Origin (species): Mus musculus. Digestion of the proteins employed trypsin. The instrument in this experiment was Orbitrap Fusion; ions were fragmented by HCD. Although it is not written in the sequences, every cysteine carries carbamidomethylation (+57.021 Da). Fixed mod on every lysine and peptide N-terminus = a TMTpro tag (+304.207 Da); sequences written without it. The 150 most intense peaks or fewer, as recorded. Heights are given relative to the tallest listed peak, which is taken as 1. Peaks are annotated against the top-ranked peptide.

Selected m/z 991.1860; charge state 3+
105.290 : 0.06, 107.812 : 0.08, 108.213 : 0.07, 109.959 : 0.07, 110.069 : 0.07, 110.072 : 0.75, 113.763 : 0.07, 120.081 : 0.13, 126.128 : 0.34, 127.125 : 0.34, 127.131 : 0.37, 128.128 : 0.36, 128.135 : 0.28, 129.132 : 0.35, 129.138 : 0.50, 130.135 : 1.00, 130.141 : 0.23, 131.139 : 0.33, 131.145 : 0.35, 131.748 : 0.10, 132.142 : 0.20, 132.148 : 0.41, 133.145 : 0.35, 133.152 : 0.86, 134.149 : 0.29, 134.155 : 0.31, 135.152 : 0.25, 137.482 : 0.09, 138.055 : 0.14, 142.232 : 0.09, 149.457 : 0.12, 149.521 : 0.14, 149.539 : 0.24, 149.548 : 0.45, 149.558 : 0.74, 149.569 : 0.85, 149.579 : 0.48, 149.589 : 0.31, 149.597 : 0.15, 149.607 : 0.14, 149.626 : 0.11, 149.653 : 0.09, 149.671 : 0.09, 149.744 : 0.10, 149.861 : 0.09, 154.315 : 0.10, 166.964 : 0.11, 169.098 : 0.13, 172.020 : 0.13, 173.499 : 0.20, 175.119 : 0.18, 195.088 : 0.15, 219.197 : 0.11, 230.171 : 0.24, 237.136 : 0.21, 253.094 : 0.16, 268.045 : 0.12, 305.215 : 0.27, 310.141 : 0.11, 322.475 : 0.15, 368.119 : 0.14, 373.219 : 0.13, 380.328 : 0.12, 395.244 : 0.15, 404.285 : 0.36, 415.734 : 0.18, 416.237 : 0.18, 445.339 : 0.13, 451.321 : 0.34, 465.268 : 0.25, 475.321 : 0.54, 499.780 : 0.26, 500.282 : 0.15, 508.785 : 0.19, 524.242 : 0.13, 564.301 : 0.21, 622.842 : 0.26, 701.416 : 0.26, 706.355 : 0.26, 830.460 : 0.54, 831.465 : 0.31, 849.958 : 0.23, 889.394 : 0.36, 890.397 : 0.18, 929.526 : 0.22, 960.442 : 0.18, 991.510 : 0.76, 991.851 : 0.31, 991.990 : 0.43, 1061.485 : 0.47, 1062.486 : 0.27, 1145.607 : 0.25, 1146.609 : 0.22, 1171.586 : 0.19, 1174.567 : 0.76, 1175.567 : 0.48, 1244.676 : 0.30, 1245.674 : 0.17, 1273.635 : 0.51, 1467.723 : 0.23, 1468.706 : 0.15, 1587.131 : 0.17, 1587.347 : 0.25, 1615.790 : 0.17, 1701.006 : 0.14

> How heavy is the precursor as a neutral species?
Taking the proton mass 1.00728 off the m/z and then multiplying by 3 gives 2970.536 Da.

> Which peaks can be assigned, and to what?
immonium H 110.072
immonium F 120.081
tag reporter 126.128
tag reporter 127.125
tag reporter 127.131
tag reporter 128.128
tag reporter 128.135
tag reporter 129.132
tag reporter 129.138
tag reporter 130.135
tag reporter 130.141
tag reporter 131.139
tag reporter 131.145
tag reporter 132.142
tag reporter 132.148
tag reporter 133.145
tag reporter 133.152
tag reporter 134.149
tag reporter 134.155
tag reporter 135.152
y1 175.119
tag ion 305.215
y3 373.219
b1 404.285
b2 475.321
b4 701.416
b5 830.460
b5 iso1 831.465
b13^2 849.958
y8 889.394
y8 iso1 890.397
b6 929.526
y9 960.442
y10 1061.485
y10 iso1 1062.486
b8 1145.607
b8 iso1 1146.609
y11 1174.567
y11 iso1 1175.567
b9 1244.676
b9 iso1 1245.674
y12 1273.635
y14 1467.723

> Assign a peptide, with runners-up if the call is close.
1) VAPEEVSEVIFGHVLTAGCGQNPTR (prob. 90%)

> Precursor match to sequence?
Using the theoretical m/z of 991.1804, one obtains an error of +5.6 ppm.